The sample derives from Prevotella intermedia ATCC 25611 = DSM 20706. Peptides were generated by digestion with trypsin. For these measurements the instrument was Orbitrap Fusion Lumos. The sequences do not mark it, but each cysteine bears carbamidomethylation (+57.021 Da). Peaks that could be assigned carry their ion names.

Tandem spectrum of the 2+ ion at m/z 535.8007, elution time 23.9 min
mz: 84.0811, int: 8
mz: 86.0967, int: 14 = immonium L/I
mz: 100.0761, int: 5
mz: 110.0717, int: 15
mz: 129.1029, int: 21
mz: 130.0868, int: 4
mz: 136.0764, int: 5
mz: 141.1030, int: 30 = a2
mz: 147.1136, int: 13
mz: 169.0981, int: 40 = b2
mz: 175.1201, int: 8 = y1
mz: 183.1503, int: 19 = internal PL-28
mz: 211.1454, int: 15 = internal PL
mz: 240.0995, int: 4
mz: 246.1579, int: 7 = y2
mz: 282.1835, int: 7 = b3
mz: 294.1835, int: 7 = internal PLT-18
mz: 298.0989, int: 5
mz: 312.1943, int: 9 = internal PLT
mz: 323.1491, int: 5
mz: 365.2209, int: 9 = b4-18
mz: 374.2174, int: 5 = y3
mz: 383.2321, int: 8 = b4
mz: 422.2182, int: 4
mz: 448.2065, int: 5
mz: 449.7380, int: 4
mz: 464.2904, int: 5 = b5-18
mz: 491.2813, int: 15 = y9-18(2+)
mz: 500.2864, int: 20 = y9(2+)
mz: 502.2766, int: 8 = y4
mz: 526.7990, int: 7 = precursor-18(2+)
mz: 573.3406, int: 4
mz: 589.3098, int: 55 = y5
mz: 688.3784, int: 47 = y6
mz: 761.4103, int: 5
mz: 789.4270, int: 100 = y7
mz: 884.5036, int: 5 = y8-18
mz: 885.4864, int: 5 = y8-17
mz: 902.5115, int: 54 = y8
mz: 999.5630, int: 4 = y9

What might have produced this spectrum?
APLTVSQQAR
Posterior probability: 99%